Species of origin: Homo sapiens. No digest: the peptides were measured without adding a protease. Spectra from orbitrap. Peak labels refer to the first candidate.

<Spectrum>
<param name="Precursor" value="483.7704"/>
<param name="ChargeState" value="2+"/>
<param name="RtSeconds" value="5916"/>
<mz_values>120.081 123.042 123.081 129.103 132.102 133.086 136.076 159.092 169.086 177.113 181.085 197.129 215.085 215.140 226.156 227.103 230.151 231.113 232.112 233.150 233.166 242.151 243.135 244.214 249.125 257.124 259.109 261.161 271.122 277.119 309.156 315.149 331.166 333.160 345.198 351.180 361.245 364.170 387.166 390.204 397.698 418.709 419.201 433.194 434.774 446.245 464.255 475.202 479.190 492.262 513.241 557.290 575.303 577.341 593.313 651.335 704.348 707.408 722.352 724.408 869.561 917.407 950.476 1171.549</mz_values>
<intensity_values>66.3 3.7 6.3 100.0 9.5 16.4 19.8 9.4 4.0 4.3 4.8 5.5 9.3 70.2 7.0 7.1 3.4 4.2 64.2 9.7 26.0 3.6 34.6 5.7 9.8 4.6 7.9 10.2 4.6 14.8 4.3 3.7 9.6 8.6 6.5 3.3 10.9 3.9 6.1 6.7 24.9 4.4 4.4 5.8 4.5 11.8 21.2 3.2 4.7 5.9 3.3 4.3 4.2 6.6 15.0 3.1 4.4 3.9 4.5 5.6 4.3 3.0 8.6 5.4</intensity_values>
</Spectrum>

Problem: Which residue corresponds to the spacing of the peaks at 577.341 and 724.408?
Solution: The match is phenylalanine (F): gap 147.067, residue mass 147.068.

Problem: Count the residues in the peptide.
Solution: Residue count: 8.

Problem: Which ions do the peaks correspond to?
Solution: immonium F = 120.081; y1 = 132.102; a2 = 215.140; y2 = 233.150; b2 = 243.135; internal-CKT-H2O = 315.149; internal-CKT = 333.160; internal-ICK = 345.198; y3 = 361.245; internal-FIC = 364.170; b3 = 390.204; y4-H2O = 446.245; y4 = 464.255; internal-FICK = 492.262; y5 = 577.341; y6 = 724.408

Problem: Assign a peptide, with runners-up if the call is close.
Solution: IEFICKTI
Conf.: confident